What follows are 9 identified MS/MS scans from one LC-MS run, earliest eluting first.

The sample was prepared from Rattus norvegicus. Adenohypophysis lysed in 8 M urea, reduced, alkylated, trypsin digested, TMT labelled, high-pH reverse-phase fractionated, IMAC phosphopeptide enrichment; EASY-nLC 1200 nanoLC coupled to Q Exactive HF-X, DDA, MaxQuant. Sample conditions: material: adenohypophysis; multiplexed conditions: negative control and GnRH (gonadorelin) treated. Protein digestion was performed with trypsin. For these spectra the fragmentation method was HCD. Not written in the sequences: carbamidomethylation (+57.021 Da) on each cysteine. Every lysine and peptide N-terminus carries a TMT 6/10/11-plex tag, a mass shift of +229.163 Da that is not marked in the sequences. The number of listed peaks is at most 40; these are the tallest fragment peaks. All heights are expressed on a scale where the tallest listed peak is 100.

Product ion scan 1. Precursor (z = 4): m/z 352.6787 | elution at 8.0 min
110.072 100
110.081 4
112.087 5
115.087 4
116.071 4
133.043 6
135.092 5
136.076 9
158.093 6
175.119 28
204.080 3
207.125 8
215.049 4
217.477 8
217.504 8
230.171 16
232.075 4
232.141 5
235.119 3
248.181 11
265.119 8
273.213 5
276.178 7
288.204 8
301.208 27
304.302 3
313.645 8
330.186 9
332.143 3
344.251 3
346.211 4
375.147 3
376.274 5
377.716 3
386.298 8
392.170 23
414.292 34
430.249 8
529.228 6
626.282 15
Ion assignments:
* 110.072 = imm. H
* 414.292 = b2
* 175.119 = y1
* 301.208 = b1
* 392.170 = y3
* 230.171 = tag ion
* 626.282 = y5
* 386.298 = a2
* 207.125 = int. PH-CO
* 265.119 = y4++
* 313.645 = y5++
* 276.178 = b3++
* 158.093 = y1-NH3
* 133.043 = imm. C(cam)
* 529.228 = y4
* 232.141 = y2
* 112.087 = imm. R-NH3
* 273.213 = a1
* 232.075 = int. AC
* 375.147 = y3-NH3
* 204.080 = int. AC-CO
* 235.119 = int. PH
* 332.143 = y8+++
Rank 1: ALHACPHCGR [0.99]
Theoretical neutral mass: 1406.6862 Da | Precursor error: -0.4 ppm | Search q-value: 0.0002 | Protein's organism: Rattus norvegicus | Observed mass: 1406.686 Da

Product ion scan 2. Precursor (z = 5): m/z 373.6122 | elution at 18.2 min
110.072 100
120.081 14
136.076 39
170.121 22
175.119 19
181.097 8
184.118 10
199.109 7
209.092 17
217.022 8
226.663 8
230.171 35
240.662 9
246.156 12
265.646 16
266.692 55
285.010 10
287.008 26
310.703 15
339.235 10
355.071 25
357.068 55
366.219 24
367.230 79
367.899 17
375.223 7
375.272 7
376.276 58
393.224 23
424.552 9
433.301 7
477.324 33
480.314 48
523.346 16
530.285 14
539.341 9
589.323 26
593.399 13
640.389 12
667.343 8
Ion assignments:
* 110.072 = imm. H
* 367.230 = b1
* 480.314 = b2
* 230.171 = tag ion
* 393.224 = y3
* 175.119 = y1
* 265.646 = y4++
* 120.081 = imm. F
* 530.285 = y4
* 593.399 = b3
* 246.156 = y2
* 339.235 = a1
* 184.118 = b1++
* 424.552 = y10+++
* 240.662 = b2++
* 667.343 = y5
Rank 1: HLLPEHIQHHFAR [0.99]
Theoretical neutral mass: 1863.0219 Da | Precursor error: +1.4 ppm | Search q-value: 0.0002 | Protein's organism: Rattus norvegicus | Observed mass: 1863.025 Da

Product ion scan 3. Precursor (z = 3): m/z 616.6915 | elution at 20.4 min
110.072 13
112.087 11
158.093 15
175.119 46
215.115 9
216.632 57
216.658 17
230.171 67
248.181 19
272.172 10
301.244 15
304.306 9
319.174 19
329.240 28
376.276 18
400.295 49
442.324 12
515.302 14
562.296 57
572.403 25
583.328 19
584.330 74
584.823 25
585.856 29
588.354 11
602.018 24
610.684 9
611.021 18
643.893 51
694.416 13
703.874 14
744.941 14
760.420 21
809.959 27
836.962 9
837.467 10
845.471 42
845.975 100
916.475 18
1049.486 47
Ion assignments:
* 230.171 = tag ion
* 562.296 = y5
* 643.893 = b8++
* 400.295 = b3++
* 1049.486 = y10
* 175.119 = y1
* 329.240 = b1
* 760.420 = y12++
* 611.021 = p-NH3+++
* 158.093 = y1-NH3
* 301.244 = a1
* 703.874 = y11++
* 744.941 = b10++
* 694.416 = b9++
* 442.324 = b2
* 112.087 = imm. R-NH3
* 610.684 = p-H2O+++
* 215.115 = y2-NH3
Rank 1: VIKPTSSDTTQGR [0.99]
Theoretical neutral mass: 1847.0518 Da | Precursor error: +0.5 ppm | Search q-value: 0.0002 | Protein's organism: Rattus norvegicus | Observed mass: 1847.053 Da

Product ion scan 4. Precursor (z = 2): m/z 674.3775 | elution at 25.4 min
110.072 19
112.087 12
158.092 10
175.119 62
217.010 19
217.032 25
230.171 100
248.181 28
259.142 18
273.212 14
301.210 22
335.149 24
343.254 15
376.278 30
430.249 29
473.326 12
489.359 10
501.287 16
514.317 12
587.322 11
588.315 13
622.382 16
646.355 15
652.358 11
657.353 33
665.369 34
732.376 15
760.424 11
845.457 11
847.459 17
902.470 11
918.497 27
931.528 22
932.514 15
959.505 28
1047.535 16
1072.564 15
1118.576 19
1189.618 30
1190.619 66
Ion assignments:
* 230.171 = tag ion
* 175.119 = y1
* 665.369 = p-H2O++
* 430.249 = b2
* 959.505 = b9
* 918.497 = y10
* 301.210 = b1
* 259.142 = y2-NH3
* 847.459 = y9
* 501.287 = b3
* 1047.535 = y11
* 732.376 = b6
* 1072.564 = b10
* 273.212 = a1
* 588.315 = b4
* 112.087 = imm. R-NH3
* 845.457 = b7
* 902.470 = b8
* 760.424 = y8
* 158.092 = y1-NH3
Rank 1: AEASGSLGGLTR [0.99]
Theoretical neutral mass: 1346.7357 Da | Precursor error: +3.5 ppm | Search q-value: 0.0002 | Protein's organism: Rattus norvegicus | Observed mass: 1346.740 Da

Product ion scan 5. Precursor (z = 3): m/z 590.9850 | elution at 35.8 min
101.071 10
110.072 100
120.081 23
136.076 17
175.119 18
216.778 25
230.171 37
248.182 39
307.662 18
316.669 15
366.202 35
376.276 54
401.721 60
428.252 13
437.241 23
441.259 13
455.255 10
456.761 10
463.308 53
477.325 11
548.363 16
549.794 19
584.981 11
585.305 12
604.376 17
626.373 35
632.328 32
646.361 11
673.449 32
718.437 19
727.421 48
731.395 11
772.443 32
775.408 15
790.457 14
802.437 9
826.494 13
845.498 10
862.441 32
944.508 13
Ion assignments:
* 110.072 = imm. H
* 230.171 = tag ion
* 862.441 = y7
* 772.443 = b5
* 175.119 = y1
* 775.408 = y6
* 585.305 = p-NH3+++
* 584.981 = p-H2O+++
* 101.071 = imm. Q
* 455.255 = b6++
Rank 1: LSVQDHSTEALWR [0.90]
Theoretical neutral mass: 1769.9263 Da | Precursor error: +3.9 ppm | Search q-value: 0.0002 | Protein's organism: Rattus norvegicus | Observed mass: 1769.933 Da

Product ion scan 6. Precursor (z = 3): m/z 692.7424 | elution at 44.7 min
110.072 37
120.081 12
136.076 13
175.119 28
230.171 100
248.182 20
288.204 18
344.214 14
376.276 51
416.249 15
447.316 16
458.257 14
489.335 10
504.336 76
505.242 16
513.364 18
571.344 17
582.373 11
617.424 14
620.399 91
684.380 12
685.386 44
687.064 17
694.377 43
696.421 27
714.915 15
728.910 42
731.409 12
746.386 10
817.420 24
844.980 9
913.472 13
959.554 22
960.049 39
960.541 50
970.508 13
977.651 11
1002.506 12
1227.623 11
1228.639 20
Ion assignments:
* 230.171 = tag ion
* 620.399 = y3
* 376.276 = y1
* 685.386 = b4
* 728.910 = b8++
* 696.421 = y7++
* 687.064 = p-NH3+++
* 571.344 = b3
* 344.214 = b1
* 458.257 = b2
* 913.472 = b6
* 120.081 = imm. F
* 582.373 = y5++
* 977.651 = y4
* 489.335 = y4++
Rank 1: NNLNPMWKPFK [0.99]
Theoretical neutral mass: 2075.1959 Da | Precursor error: +4.6 ppm | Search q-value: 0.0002 | Protein's organism: Rattus norvegicus | Observed mass: 2075.205 Da

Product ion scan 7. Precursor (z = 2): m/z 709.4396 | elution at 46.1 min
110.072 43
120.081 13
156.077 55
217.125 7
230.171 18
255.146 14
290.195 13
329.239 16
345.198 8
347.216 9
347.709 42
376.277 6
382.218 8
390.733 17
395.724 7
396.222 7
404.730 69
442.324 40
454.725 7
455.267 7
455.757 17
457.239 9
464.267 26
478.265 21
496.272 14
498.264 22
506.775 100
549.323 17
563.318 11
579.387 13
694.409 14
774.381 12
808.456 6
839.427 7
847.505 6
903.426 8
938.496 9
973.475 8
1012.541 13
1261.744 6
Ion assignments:
* 230.171 = tag ion
* 345.198 = b1
* 847.505 = y5
* 376.277 = y1
Rank 1: DLLTELQK [0.90]
Theoretical neutral mass: 1416.8594 Da | Precursor error: +3.7 ppm | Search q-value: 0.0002 | Protein's organism: Rattus norvegicus | Observed mass: 1416.865 Da

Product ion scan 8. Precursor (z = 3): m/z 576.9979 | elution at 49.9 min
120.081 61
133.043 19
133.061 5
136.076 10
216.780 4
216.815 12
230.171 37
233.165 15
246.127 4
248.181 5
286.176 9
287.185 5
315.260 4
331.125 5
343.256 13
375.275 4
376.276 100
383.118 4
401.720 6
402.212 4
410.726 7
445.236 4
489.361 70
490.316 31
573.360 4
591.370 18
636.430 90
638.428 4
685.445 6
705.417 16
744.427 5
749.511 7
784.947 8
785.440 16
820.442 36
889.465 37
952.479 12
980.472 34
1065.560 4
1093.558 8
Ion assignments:
* 376.276 = y1
* 636.430 = y3
* 489.361 = y2
* 120.081 = imm. F
* 230.171 = tag ion
* 820.442 = b5
* 980.472 = b6
* 133.043 = imm. C(cam)
* 591.370 = b3
* 705.417 = b4
* 343.256 = b1
* 952.479 = a6
* 1093.558 = b7
* 749.511 = y4
* 331.125 = int. TND
* 573.360 = b3-H2O
* 315.260 = a1
* 1065.560 = a7
Rank 1: LFTNDCIFLK [0.99]
Theoretical neutral mass: 1727.9686 Da | Precursor error: +1.9 ppm | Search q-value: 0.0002 | Protein's organism: Rattus norvegicus | Observed mass: 1727.972 Da

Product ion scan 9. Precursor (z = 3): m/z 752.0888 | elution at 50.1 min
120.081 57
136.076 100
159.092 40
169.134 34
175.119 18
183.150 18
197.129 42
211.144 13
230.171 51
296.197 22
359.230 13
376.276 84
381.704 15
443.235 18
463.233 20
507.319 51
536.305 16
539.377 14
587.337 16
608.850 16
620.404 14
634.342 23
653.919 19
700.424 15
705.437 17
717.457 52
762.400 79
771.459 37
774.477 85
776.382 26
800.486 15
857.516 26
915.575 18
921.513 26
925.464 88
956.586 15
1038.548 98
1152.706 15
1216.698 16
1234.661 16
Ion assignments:
* 136.076 = imm. Y
* 1038.548 = b6
* 925.464 = b5
* 774.477 = y5
* 376.276 = y1
* 762.400 = b4
* 120.081 = imm. F
* 717.457 = y4
* 230.171 = tag ion
* 507.319 = y2
* 197.129 = int. PV
* 169.134 = int. PV-CO
* 921.513 = y6
* 857.516 = y6-CH4SO
* 634.342 = b3
* 296.197 = int. PVV
* 443.235 = int. PVVM[+15.9949]
* 183.150 = int. LP-CO
* 1234.661 = b8
* 1216.698 = y9
* 608.850 = y9++
* 1152.706 = y9-CH4SO
* 700.424 = y4-NH3
* 956.586 = y7-CH4SO
* 620.404 = y3
* 359.230 = y4++
* 211.144 = int. LP
Rank 1: EFQQYLPVVM[+15.9949]GPLMK [0.99]
Theoretical neutral mass: 2253.2307 Da | Precursor error: +6.1 ppm | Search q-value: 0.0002 | Observed mass: 2253.245 Da